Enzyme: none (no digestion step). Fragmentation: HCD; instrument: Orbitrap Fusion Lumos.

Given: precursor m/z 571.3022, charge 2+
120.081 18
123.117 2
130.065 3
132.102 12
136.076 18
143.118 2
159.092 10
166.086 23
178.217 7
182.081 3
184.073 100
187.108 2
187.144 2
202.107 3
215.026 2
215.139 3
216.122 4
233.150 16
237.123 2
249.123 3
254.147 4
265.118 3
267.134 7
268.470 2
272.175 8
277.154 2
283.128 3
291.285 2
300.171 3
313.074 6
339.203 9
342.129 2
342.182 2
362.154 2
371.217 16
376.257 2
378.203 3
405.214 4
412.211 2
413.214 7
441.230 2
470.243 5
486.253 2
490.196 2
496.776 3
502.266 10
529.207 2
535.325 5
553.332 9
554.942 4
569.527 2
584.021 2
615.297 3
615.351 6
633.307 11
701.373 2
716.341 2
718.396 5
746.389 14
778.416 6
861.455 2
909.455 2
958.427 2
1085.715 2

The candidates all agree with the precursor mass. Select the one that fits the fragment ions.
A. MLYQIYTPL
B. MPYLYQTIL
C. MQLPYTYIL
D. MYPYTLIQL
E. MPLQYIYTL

Answer E: MPLQYIYTL.

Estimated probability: 99%
Identified fragments:
Imm-Y: 136.076
y2: 233.150
b6: 746.389
y1: 132.102
b5: 633.307
int(PLQY): 502.266
int(PLQ): 339.203
int(PLQYIY): 778.416
int(PLQYI): 615.351
b4: 470.243
a6: 718.396
int(LQY): 405.214
y2-H2O: 215.139
y3-H2O: 378.203
b5-H2O: 615.297
b7: 909.455
b3: 342.182